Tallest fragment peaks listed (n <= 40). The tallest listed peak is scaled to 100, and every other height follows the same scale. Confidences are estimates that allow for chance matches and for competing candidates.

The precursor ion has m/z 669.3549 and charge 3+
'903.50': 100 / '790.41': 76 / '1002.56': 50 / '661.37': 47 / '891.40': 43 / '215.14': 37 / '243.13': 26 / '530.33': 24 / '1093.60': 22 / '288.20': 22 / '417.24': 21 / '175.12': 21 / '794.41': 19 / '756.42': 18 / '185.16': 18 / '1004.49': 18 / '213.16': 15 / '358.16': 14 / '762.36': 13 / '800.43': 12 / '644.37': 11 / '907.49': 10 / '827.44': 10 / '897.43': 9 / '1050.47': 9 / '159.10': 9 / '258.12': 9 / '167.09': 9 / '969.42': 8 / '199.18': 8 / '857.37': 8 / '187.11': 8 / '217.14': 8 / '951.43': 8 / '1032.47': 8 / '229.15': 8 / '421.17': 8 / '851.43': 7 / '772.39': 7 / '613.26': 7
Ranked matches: {"LEDLYEQIVLEMIELR": "confident"}
Formula: C90H148N20O29S
Calculated monoisotopic mass: 2005.0442 Da
Mass error: -0.7 ppm
Backbone bonds with an ion: 11 of 15
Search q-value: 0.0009
Observed mass: 2005.043 Da
Stretches of unproven order: L1-E2, L4-Q7
Peak annotations: 175.12 y1, 185.16 internal IV-CO, 213.16 internal IV, 215.14 a2, 243.13 b2, 288.20 y2, 358.16 b3, 417.24 y3, 421.17 internal YEQ, 530.33 y4, 661.37 y5, 772.39 y6-H2O, 790.41 y6, 891.40 b7, 903.50 y7, 1002.56 y8, 1004.49 b8

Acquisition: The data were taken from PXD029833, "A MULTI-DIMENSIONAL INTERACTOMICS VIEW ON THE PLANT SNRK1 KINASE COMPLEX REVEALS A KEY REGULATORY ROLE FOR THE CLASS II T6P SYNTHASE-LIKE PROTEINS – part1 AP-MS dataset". The sample comes from Arabidopsis thaliana. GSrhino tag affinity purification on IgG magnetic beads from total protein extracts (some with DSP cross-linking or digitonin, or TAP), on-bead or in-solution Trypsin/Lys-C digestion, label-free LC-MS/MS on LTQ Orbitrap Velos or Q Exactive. Proteolysis: trypsin.